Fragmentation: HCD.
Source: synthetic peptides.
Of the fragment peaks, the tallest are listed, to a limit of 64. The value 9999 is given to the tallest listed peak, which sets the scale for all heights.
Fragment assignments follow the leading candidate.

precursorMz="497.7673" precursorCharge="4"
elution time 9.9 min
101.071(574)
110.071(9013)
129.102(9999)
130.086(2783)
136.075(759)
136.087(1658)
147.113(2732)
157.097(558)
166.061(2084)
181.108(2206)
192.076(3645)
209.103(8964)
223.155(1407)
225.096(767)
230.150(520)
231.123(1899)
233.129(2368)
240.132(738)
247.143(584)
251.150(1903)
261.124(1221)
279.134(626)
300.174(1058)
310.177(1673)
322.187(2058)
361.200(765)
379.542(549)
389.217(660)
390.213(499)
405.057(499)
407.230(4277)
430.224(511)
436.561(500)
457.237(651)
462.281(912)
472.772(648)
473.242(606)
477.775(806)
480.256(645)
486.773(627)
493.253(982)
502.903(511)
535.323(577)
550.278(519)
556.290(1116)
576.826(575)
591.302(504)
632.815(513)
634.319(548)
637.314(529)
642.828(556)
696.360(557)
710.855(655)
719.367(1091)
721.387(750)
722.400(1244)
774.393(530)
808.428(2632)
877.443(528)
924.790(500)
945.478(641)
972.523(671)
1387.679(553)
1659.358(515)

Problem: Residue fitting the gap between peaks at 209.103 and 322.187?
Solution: Delta = 113.084; match: leucine or isoleucine (L/I) (residue mass 113.084).

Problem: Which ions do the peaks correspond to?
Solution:
- imm(Q), 101.071
- imm(H), 110.071
- y1-H2O, 129.102
- y1-NH3, 130.086
- imm(Y), 136.075
- y1, 147.113
- a2, 181.108
- b2, 209.103
- internal HL-CO, 223.155
- internal HS, 225.096
- internal TK, 230.150
- internal PY-CO, 233.129
- internal HL, 251.150
- internal PY, 261.124
- y2, 310.177
- b3, 322.187
- y6++, 361.200
- y3-H2O, 389.217
- y3, 407.230
- b8-NH3++, 457.237
- y8++, 473.242
- internal HQNI, 493.253
- y4, 535.323
- y14+++, 556.290
- y12-NH3++, 710.855
- y12++, 719.367
- y6, 721.387
- y7, 808.428
- y8, 945.478

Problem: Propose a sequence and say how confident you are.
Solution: AHLTKHQNIHSGEKPYK - very high